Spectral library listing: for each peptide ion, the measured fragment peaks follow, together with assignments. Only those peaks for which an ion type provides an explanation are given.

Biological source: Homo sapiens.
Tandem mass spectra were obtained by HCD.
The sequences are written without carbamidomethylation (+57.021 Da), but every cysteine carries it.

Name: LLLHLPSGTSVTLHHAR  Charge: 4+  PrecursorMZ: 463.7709
mass_to_charge:110.072; int:53; label:H immonium
mass_to_charge:157.097; int:7; label:PS-CO internal
mass_to_charge:175.119; int:20; label:y1
mass_to_charge:185.092; int:7; label:PS internal
mass_to_charge:199.181; int:50; label:a2
mass_to_charge:201.123; int:5; label:VT internal
mass_to_charge:223.156; int:31; label:LH-CO internal
mass_to_charge:227.176; int:15; label:b2
mass_to_charge:246.156; int:17; label:y2
mass_to_charge:251.151; int:100; label:LH internal
mass_to_charge:260.641; int:20; label:y4²⁺
mass_to_charge:364.235; int:88; label:LLH internal
mass_to_charge:367.708; int:16; label:y6²⁺
mass_to_charge:383.215; int:50; label:y3
mass_to_charge:417.245; int:9; label:y7²⁺
mass_to_charge:421.562; int:10; label:y12³⁺
mass_to_charge:449.324; int:17; label:a4
mass_to_charge:460.757; int:22; label:y8²⁺
mass_to_charge:477.318; int:34; label:b4
mass_to_charge:504.940; int:7; label:y14³⁺
mass_to_charge:505.273; int:7; label:y14³⁺ iso1
mass_to_charge:520.275; int:62; label:y4
mass_to_charge:530.788; int:10; label:y10-H2O²⁺
mass_to_charge:539.791; int:13; label:y10²⁺
mass_to_charge:562.409; int:7; label:a5
mass_to_charge:574.303; int:15; label:y11-H2O²⁺
mass_to_charge:583.308; int:22; label:y11²⁺
mass_to_charge:590.401; int:18; label:b5
mass_to_charge:622.828; int:26; label:y12-H2O²⁺
mass_to_charge:631.835; int:75; label:y12²⁺
mass_to_charge:633.359; int:32; label:y5
mass_to_charge:679.372; int:8; label:y13-H2O²⁺
mass_to_charge:688.379; int:21; label:y13²⁺
mass_to_charge:734.407; int:60; label:y6
mass_to_charge:833.475; int:16; label:y7
mass_to_charge:920.507; int:20; label:y8
mass_to_charge:1021.563; int:6; label:y9
mass_to_charge:1078.573; int:11; label:y10
mass_to_charge:1147.600; int:6; label:y11-H2O
mass_to_charge:1165.616; int:10; label:y11
Confidence: very strong, 99%